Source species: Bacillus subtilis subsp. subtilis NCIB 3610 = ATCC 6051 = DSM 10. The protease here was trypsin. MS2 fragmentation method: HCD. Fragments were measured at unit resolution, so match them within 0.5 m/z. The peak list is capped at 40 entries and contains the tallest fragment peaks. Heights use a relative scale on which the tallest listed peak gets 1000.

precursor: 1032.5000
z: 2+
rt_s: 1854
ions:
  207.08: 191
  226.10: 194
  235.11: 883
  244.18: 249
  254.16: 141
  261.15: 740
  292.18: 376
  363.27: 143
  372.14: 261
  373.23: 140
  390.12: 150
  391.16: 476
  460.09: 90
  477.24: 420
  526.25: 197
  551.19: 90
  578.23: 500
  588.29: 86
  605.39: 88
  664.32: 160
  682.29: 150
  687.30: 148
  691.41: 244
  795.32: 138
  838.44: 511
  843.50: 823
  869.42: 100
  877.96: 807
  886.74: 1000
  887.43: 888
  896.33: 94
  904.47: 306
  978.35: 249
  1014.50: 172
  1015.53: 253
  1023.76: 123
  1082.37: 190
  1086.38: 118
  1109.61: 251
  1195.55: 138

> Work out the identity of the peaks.
* 261.15 = y2
* 390.12 = y3
* 477.24 = y4
* 578.23 = y5
* 691.41 = y6
* 978.35 = y9
* 1109.61 = y10
* 838.44 = y15 2+
* 886.74 = y16 2+
* 292.18 = b2
* 526.25 = b4
* 682.29 = b6
* 1086.38 = b9
* 687.30 = b12 2+
* 244.18 = y2-NH3
* 664.32 = b6-H2O
* 372.14 = b3-NH3 or y3-H2O
* 1023.76 = precursor-H2O 2+

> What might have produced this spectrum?
YKPHGVC(+57.02)LMTGEITSENK
Match confidence: high
Alternative assignments: none found

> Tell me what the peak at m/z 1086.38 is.
That peak, m/z 1086.38, is b9: the first 9 residues (YKPHGVCLM), charge 1+.